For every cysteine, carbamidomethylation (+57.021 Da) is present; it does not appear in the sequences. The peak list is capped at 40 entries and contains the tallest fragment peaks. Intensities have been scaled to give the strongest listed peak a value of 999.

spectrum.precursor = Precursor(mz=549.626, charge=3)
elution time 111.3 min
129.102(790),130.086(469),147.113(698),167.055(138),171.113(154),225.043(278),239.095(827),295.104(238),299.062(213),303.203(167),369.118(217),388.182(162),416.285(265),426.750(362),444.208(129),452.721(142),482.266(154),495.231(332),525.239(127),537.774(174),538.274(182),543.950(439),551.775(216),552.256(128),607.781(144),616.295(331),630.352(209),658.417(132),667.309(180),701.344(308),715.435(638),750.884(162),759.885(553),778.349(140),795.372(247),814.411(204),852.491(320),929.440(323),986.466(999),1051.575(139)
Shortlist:
#1 KGSDHAAQHGIELGVK: near certain, 99%
PTMs: none | Formula: C70H115N23O23 | Calculated mass: 1645.8536 Da | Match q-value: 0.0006 | Measured neutral mass: 1645.856 Da | Residues the ladder does not order: G2-D4
Peak annotations:
147.113: y1
303.203: y3
416.285: y4
658.417: y6
715.435: y7
852.491: y8
426.750: y8^2
1051.575: y10
630.352: y12^2
759.885: y15^2
388.182: b4
525.239: b5
667.309: b7
795.372: b8
495.231: b10^2
551.775: b11^2
616.295: b12^2
701.344: b14^2
750.884: b15^2
129.102: y1-H2O
130.086: y1-NH3
482.266: y9-NH3^2
778.349: b8-NH3
607.781: b12-NH3^2
543.950: precursor-NH3^3
171.113: internal GI

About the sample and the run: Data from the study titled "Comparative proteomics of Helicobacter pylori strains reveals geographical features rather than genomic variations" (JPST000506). Sample details: organism: Helicobacter pylori. Cleaved with trypsin.